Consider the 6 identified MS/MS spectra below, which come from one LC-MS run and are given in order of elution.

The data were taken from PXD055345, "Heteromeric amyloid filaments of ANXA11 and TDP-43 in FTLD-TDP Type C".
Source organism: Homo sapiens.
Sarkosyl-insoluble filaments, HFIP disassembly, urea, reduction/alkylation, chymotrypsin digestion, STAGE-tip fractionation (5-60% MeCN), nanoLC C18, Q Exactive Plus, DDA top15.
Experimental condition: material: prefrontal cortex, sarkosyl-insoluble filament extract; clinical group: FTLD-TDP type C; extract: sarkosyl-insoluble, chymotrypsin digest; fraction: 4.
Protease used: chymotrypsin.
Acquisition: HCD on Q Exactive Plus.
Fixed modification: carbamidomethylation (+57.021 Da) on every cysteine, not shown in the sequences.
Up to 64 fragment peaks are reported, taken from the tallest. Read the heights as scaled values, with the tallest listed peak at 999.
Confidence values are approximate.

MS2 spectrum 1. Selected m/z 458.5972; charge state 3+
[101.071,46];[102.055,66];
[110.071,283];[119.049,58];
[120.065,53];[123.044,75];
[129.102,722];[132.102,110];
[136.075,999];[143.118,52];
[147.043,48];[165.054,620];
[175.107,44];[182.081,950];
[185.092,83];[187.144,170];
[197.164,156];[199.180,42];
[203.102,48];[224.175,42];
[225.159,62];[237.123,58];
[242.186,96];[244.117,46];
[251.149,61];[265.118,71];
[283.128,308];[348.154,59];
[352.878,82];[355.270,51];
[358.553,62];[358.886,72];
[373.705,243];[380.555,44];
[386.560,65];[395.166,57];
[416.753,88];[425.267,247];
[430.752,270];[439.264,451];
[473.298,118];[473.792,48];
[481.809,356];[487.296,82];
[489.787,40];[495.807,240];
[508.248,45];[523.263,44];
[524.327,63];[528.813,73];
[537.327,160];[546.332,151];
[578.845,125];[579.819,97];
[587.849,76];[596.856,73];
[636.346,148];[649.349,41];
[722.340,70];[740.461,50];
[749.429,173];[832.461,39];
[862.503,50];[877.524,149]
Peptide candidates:
1) KLLKGAEHITTY (0.99)
Fragment assignments:
ion	m/z
y1+	182.081
y2+	283.128
b2+	242.186
b3+	355.270
b7+	740.461
b8+	877.524
b8++	439.264
b9++	495.807
b10++	546.332
b11++	596.856
y2-H2O+	265.118
b2-H2O+	224.175
b2-NH3+	225.159
b8-NH3++	430.752
b9-NH3++	487.296
b10-H2O++	537.327
b11-H2O++	587.849
int. TT-CO	175.107
int. TT-H2O	185.092
int. TT	203.102
int. HI	251.149
int. GAEH	395.166
immonium E	102.055
immonium H	110.071
immonium Y	136.075

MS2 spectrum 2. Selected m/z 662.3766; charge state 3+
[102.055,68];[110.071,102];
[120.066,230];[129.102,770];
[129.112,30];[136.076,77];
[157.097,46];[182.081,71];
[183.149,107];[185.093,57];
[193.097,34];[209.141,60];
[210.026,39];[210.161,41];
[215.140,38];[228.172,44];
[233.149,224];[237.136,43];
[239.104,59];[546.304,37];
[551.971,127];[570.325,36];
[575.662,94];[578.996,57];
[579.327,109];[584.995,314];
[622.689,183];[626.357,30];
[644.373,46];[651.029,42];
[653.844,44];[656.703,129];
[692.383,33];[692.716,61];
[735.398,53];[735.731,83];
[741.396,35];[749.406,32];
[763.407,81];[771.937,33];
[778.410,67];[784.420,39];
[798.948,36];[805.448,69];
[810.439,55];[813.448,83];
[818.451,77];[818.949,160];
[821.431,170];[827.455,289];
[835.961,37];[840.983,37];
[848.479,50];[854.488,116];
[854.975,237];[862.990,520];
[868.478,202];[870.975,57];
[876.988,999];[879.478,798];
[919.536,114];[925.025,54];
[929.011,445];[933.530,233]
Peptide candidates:
1) KVSQLQERTGRTAPTVIT (0.90)
Fragment assignments:
ion	m/z
y1+	120.066
y2+	233.149
y14++	771.937
y15++	835.961
y16++	879.478
y17++	929.011
b2+	228.172
b7+	813.448
b15++	827.455
b16++	876.988
b17++	933.530
y1-H2O+	102.055
y2-H2O+	215.140
b2-H2O+	210.161
b15-H2O++	818.451
b15-NH3++	818.949
b16-NH3++	868.478
b17-NH3++	925.025
precursor-NH3+++	656.703
immonium R	129.112

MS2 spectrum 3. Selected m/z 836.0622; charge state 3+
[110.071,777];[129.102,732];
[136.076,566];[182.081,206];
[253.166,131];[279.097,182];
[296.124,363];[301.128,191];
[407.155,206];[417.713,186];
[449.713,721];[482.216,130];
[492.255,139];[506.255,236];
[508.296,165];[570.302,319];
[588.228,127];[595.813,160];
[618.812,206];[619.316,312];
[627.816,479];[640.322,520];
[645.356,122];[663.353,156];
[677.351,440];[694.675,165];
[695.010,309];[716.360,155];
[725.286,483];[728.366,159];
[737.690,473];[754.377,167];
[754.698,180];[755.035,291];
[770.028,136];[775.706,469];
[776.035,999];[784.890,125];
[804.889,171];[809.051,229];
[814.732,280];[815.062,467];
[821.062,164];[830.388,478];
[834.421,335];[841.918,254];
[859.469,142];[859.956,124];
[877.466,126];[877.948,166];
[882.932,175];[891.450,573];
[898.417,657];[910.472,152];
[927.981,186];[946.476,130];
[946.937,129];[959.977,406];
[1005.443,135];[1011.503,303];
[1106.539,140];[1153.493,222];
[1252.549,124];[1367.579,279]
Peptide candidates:
1) IRTHM[Oxidation]QDLKDVTNNVHYENY (0.99)
Fragment assignments:
ion	m/z
y1+	182.081
y2+	296.124
y4+	588.228
y5+	725.286
y9+	1153.493
y10+	1252.549
y11+	1367.579
y13++	804.889
b4+	508.296
b7+	898.417
b7++	449.713
b8+	1011.503
b8++	506.255
b9++	570.302
b10++	627.816
b11++	677.351
b13++	784.890
b14++	841.918
b15++	891.450
b16++	959.977
y2-NH3+	279.097
y3-H2O+	407.155
b2-NH3+	253.166
b7-CH4SO+	834.421
b10-H2O++	618.812
b15-NH3++	882.932
precursor-CH4SO+++	814.732
precursor-NH3+++	830.388
int. HY	301.128
immonium H	110.071
immonium Y	136.076
b10-H2O++ iso1	619.316
precursor-CH4SO+++ iso1	815.062

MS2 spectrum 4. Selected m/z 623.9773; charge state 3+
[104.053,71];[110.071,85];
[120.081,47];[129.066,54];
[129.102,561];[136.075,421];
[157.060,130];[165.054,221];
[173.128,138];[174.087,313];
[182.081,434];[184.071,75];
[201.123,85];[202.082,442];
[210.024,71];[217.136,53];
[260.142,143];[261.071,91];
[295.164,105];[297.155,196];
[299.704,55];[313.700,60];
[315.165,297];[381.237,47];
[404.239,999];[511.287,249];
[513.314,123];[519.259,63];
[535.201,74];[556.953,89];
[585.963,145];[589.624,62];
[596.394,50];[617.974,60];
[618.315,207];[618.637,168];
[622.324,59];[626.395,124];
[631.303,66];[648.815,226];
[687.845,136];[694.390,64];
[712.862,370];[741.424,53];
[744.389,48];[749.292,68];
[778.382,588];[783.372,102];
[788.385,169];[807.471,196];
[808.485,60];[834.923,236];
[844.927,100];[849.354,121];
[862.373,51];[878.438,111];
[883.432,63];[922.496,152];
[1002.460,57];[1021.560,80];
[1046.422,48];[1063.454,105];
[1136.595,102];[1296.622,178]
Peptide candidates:
1) NSIMKCDVDIRKDLY (0.99)
Fragment assignments:
ion	m/z
y1+	182.081
y2+	295.164
y5+	694.390
y6+	807.471
y6++	404.239
y7+	922.496
y8+	1021.560
y8++	511.287
y9+	1136.595
y10+	1296.622
y10++	648.815
y11++	712.862
y12++	778.382
y12+++	519.259
y13++	834.923
y13+++	556.953
y14++	878.438
y14+++	585.963
b2+	202.082
b3+	315.165
b7+	849.354
b9+	1063.454
b13++	788.385
b14++	844.927
b2-H2O+	184.071
b3-H2O+	297.155
b9-NH3+	1046.422
a2+	174.087
precursor-H2O+++	617.974
int. SI-CO	173.128
int. SI	201.123
int. MK	260.142
int. DIRK	513.314
int. MKCD	535.201
immonium M	104.053
immonium Y	136.075

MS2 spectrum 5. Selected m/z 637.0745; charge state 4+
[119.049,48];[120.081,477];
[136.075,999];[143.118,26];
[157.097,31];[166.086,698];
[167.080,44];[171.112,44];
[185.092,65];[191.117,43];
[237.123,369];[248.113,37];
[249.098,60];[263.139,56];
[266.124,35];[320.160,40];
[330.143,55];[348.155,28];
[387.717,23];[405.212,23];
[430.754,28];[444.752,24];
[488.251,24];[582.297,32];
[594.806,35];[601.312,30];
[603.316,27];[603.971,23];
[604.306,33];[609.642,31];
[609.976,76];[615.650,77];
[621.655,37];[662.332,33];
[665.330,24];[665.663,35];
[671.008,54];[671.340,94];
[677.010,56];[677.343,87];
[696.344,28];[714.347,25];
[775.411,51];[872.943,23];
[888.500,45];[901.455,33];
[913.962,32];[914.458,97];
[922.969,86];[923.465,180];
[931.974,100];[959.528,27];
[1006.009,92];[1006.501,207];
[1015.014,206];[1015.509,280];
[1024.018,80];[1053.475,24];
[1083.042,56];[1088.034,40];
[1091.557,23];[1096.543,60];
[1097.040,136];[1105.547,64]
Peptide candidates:
1) QHGKVEIIANDQGNRTTPSYVAF (0.90)
Fragment assignments:
ion	m/z
y1+	166.086
y2+	237.123
b2+	266.124
b11++	603.316
b17++	931.974
b17+++	621.655
b19++	1024.018
b20++	1105.547
y6-H2O+	665.330
b2-H2O+	248.113
b2-NH3+	249.098
b7-NH3+	775.411
b7-H2O++	387.717
b8-NH3+	888.500
b8-NH3++	444.752
b9-NH3+	959.528
b11-NH3++	594.806
b16-NH3++	872.943
b17-H2O++	922.969
b17-NH3++	923.465
b19-H2O++	1015.014
b19-NH3++	1015.509
b20-H2O++	1096.543
b20-NH3++	1097.040
int. VA-CO	143.118
int. PS-CO	157.097
int. PS-H2O	167.080
int. VA	171.112
int. PS	185.092
int. YV	263.139
int. PSY-H2O	330.143
int. PSY	348.155
immonium F	120.081
immonium Y	136.075

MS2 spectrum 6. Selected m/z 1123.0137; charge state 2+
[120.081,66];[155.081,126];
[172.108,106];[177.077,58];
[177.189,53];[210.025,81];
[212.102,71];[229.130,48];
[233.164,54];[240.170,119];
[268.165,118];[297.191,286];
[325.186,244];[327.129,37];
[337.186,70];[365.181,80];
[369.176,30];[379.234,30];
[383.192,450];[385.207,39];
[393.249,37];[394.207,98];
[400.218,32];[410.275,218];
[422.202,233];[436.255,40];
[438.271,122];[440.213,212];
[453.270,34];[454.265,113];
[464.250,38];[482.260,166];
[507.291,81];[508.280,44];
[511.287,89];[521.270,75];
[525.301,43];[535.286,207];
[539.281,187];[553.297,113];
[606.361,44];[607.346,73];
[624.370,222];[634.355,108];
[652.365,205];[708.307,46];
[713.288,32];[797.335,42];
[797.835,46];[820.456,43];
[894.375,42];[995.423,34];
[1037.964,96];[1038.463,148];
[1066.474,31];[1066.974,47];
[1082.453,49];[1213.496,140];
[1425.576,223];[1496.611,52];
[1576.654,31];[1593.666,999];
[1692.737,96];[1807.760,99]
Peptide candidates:
1) IGPGIDVPAPDMSTGEREMSW (0.99)
Fragment assignments:
ion	m/z
y5+	708.307
y7+	894.375
y8+	995.423
y9+	1082.453
y10+	1213.496
y12+	1425.576
y12++	713.288
y13+	1496.611
y14+	1593.666
y14++	797.335
y15+	1692.737
y16+	1807.760
y19++	1037.964
y20++	1066.474
b3+	268.165
b4+	325.186
b5+	438.271
b6+	553.297
b7+	652.365
b9+	820.456
b6-H2O+	535.286
b7-H2O+	634.355
a3+	240.170
a4+	297.191
a5+	410.275
a6+	525.301
a7+	624.370
int. GP	155.081
int. GPG	212.102
int. PGID	383.192
int. GIDV	385.207
int. PGIDV	482.260
y14++ iso1	797.835
y19++ iso1	1038.463
y20++ iso1	1066.974